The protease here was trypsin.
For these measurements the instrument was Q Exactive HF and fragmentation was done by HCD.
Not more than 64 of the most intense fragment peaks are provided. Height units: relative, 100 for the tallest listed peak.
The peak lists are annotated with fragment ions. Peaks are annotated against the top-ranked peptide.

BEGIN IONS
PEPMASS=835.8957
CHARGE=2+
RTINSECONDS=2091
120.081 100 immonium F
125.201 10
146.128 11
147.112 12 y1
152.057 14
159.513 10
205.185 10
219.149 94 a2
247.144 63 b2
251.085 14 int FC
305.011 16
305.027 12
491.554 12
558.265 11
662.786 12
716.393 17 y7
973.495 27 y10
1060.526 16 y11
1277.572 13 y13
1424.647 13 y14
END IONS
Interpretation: VFFCNSGAEANEAALK
Match probability: 90%
Modifications: none
Formula: C73H111N19O24S
Theoretical neutral mass: 1669.7770 Da
Backbone bonds with an ion: 6 of 15
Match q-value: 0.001